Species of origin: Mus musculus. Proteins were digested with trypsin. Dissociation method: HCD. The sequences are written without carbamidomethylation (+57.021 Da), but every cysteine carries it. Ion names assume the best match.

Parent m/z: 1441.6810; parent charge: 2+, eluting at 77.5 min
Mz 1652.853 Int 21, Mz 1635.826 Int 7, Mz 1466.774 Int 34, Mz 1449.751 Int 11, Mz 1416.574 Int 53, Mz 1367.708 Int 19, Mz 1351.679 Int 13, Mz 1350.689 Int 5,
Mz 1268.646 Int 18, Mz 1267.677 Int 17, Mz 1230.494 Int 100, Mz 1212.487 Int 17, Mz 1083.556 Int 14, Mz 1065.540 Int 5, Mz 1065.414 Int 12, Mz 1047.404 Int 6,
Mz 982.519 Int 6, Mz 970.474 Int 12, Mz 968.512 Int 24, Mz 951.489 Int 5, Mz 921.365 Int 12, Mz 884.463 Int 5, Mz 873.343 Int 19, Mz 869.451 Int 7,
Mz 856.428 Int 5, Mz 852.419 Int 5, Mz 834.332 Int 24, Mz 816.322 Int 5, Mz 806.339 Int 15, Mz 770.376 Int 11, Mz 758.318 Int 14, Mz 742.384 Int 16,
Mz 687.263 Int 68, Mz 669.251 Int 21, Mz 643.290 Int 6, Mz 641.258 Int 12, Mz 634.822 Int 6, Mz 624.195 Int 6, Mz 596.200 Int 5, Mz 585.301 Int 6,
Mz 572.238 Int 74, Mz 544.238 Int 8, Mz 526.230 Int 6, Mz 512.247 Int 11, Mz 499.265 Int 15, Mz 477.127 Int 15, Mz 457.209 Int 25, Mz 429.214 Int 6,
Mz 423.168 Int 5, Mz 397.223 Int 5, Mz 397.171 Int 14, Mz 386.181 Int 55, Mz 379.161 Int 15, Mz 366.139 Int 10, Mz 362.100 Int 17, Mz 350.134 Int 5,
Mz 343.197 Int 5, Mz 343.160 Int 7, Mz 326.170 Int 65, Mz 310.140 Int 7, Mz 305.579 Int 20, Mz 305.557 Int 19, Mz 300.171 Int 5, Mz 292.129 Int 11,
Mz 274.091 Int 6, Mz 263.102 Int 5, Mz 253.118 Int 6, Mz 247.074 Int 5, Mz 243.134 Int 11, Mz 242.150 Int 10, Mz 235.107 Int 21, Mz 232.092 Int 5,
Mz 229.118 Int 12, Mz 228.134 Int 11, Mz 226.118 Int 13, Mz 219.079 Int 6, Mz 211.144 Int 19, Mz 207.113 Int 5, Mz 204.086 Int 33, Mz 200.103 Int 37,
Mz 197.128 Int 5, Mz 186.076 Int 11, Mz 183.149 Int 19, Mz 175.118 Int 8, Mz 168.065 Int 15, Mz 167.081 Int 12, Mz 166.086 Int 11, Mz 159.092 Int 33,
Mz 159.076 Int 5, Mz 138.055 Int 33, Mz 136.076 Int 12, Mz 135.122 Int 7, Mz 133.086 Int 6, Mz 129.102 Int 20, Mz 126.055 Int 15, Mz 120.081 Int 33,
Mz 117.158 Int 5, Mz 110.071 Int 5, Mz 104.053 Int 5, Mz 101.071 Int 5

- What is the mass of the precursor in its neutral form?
  It comes to 2881.347 Da, via (m/z − 1.00728) × 2.

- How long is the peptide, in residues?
  Its length is 26 residues.

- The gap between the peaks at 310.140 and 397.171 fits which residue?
  That is a gap of 87.031, so it matches serine (S) (residue mass 87.032).

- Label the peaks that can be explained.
  immonium Q: 101.071
immonium M: 104.053
immonium F: 120.081
immonium W: 159.092
y1: 166.086
b2: 200.103
int(LGG): 228.134
int(SGS): 232.092
y2-H2O: 235.107
y2: 253.118
y3-H2O: 292.129
y3: 310.140
int(PLD): 326.170
int(DFS): 350.134
int(DMD): 362.100
y4-H2O: 379.161
b3: 386.181
y4: 397.171
int(WPL): 397.223
int(PLDM): 457.209
int(DMDD): 477.127
b4: 499.265
int(WPLD): 512.247
y5-H2O: 526.230
y5: 544.238
int(PLDMD): 572.238
y6-H2O: 641.258
int(PLDMDD): 687.263
b6: 742.384
b7: 856.428
b8: 970.474
b9-H2O: 1065.540
b9: 1083.556
y11-H2O: 1212.487
y11: 1230.494
b12: 1268.646
b13-NH3: 1350.689
b13: 1367.708
y12: 1416.574
b14-NH3: 1449.751
b14: 1466.774
b15-NH3: 1635.826
b15: 1652.853

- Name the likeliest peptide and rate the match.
  AQWLKDNNLGGAVVWPLDMDDFSGSF
ID confidence: very strong

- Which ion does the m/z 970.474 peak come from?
  m/z 970.474: b8, the first 8 residues (AQWLKDNN), charge 1+.

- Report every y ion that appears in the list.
  y1, y2, y3, y4, y5, y11 and y12.

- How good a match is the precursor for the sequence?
  That is an error of +3.2 ppm, since the calculated m/z is 1441.6763.

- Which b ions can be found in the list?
  b2, b3, b4, b6, b7, b8, b9, b12, b13, b14 and b15.